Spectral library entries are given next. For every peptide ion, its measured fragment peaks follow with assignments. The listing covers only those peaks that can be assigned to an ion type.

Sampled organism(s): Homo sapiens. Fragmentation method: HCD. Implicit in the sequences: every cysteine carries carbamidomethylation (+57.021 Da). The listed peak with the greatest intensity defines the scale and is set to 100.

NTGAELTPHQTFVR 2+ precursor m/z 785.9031
[129.066 4] GA internal
[175.119 9] y1
[188.103 12] a2
[198.087 4] b2-H2O
[215.139 4] LT internal
[216.098 31] b2
[230.113 4] QT internal
[235.119 4] PH internal
[255.108 6] b3-H2O
[258.108 6] GAE internal
[273.119 14] b3
[327.129 5] b4-NH3
[344.156 11] b4
[359.156 5] TGAE internal
[442.739 12] y7++
[455.188 5] b5-H2O
[456.170 6] b5-NH3
[473.198 8] b5
[522.302 7] y4
[650.361 9] y5
[867.446 7] y7-NH3
[884.472 100] y7
[985.520 34] y8
[1098.605 18] y9
[1227.646 14] y10
[1298.684 6] y11
[1355.704 16] y12
How sure: 0.99

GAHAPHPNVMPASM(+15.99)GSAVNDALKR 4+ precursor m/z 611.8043
[110.072 23] immonium H
[175.119 25] y1
[212.104 23] PN internal
[235.120 15] PH internal
[266.125 30] b3
[311.173 27] PNV internal
[337.163 34] b4
[358.709 15] y6++
[391.690 40] b8++
[408.241 16] y7++
[441.224 70] b9++
[478.247 19] y14+++
[487.336 33] y4
[506.745 57] b10++
[571.275 65] b6
[590.790 35] b12++
[602.366 27] y5
[632.821 15] y12++
[634.306 31] b13++
[684.866 42] y14-CH4SO++
[716.408 100] y6
[716.868 90] y14++
[815.484 61] y7
[886.516 43] y8
[1012.483 31] b10
[1030.567 44] y10
How sure: 0.99